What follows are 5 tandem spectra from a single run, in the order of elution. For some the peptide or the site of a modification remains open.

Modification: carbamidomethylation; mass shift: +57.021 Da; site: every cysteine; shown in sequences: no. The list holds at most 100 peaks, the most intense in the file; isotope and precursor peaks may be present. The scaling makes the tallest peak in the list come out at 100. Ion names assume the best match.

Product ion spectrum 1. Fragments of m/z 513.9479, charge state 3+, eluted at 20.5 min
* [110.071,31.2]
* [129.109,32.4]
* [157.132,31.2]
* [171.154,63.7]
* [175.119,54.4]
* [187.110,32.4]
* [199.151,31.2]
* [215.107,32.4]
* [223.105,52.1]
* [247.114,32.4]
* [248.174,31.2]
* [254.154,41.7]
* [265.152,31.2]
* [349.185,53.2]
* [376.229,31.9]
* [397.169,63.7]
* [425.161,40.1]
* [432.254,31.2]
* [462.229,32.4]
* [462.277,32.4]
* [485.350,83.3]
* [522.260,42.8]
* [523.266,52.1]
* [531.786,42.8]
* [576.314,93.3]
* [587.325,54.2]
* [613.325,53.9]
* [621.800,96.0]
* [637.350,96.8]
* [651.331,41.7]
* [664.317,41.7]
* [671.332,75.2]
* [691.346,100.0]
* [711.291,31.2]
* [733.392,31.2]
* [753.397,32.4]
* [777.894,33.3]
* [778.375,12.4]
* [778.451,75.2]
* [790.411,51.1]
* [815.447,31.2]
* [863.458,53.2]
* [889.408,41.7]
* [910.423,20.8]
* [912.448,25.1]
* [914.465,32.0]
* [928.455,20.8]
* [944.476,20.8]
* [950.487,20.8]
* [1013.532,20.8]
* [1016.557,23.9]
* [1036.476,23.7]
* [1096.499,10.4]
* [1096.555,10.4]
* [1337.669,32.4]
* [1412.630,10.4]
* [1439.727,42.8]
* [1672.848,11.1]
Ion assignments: y1 (175.119), y3 (349.185), y4 (462.277), y5 (576.314), y6 (691.346), y7 (790.411), y9 (1016.557), b5 (637.350), b6-NH3 (733.392), b10-H2O++ (587.325), imm(H) (110.071)
Plausible peptides: {"TEHRIIVDNLSSR": "95%"}
Observed mass: 1538.822 Da

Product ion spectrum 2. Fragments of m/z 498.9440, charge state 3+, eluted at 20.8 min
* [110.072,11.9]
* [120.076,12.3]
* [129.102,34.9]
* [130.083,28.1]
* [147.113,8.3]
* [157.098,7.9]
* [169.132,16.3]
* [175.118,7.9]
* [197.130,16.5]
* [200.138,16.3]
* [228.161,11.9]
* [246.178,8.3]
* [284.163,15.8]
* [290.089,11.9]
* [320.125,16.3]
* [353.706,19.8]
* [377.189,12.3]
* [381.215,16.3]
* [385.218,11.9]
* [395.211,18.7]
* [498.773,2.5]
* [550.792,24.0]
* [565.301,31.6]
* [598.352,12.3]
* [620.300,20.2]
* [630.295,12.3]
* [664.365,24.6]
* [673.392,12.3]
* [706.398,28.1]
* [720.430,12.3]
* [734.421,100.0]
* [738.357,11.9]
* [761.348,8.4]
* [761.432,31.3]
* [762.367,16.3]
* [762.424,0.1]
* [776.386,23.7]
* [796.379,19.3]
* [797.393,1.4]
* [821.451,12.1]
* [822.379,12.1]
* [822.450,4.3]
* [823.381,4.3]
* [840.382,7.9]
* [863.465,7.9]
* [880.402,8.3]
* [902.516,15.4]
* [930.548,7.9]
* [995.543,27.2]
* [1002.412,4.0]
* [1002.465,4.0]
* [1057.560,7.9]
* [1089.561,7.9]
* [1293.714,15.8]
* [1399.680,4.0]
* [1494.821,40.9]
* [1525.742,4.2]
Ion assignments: y1 (147.113), y2 (246.178), y5 (565.301), y6 (664.365), y7 (761.432), y7++ (381.215), y1-H2O (129.102), b10-H2O++ (550.792), a2 (200.138), parent (1494.821), imm(H) (110.072)
Plausible peptides: {"NLNRVHPVSTMVK": "85%"}
Observed mass: 1493.810 Da

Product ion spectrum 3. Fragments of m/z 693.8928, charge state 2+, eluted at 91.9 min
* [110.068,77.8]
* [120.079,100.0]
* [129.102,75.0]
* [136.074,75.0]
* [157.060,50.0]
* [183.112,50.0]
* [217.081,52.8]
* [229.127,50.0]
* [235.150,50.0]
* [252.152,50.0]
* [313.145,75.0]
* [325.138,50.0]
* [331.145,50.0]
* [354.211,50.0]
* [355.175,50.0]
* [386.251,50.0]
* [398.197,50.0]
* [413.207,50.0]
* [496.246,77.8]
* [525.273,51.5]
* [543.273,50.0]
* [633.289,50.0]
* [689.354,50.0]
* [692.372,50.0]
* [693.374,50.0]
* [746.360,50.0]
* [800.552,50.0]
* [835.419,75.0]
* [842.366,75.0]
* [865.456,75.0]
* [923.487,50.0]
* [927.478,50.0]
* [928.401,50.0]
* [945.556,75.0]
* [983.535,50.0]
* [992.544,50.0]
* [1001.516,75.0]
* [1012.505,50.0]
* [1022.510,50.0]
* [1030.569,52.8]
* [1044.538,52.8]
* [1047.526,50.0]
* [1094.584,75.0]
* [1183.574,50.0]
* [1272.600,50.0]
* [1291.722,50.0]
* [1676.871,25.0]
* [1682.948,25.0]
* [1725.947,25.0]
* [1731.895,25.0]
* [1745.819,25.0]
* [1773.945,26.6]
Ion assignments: -
Plausible peptides: unassigned
Observed mass: 1385.771 Da

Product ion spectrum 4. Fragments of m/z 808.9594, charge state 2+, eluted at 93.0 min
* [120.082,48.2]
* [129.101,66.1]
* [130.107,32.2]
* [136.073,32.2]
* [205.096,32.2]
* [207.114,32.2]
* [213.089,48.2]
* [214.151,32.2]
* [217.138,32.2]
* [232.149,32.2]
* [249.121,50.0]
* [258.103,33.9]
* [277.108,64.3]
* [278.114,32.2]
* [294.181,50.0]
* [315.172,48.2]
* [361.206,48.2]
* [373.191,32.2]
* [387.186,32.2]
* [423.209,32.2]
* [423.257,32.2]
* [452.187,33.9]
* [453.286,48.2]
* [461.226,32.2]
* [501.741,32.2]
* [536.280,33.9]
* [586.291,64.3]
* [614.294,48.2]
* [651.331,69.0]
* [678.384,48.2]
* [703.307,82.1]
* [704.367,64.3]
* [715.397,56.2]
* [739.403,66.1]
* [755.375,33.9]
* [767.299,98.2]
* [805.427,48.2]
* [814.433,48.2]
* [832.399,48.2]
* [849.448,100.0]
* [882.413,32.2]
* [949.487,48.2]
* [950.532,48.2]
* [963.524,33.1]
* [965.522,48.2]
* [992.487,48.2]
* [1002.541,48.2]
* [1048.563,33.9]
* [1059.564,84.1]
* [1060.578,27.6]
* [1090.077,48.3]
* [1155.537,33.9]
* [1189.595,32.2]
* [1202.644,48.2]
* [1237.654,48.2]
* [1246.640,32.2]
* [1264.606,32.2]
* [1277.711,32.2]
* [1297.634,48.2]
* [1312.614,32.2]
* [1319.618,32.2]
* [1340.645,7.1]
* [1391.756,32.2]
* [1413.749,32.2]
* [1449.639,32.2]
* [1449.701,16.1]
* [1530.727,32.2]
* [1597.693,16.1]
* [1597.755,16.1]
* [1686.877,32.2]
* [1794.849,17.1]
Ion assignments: -
Plausible peptides: no peptide assigned
Observed mass: 1615.904 Da

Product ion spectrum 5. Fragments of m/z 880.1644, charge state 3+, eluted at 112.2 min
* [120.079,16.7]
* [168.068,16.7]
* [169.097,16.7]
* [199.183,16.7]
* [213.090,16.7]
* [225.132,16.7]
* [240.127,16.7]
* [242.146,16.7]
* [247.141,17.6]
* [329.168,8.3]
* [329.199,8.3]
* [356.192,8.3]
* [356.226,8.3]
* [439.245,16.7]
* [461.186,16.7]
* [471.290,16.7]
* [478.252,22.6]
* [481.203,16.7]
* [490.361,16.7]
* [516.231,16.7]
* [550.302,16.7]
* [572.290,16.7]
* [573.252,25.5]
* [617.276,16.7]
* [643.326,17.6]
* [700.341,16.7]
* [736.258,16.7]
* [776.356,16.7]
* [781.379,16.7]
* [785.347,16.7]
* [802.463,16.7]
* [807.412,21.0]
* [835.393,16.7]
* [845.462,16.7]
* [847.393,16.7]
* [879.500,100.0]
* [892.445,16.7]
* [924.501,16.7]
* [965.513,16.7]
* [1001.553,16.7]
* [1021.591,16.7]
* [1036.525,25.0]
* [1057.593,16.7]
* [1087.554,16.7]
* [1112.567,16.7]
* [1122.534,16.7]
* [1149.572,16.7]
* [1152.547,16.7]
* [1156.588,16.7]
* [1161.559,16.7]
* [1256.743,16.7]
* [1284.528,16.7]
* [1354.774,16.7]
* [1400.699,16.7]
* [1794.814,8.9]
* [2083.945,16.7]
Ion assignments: -
Plausible peptides: no peptide assigned
Observed mass: 2637.471 Da

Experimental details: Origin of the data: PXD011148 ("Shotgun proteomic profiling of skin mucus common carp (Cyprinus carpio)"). This sample is of Cyprinus carpio origin. Sample conditions: material: skin mucus; treatment: Ichthyophthirius multifiliis exposure by cohabitation; time: 9 days post-exposure; group: exposed 9 days. Cleavage enzyme: trypsin. Instrument of acquisition: TripleTOF 5600.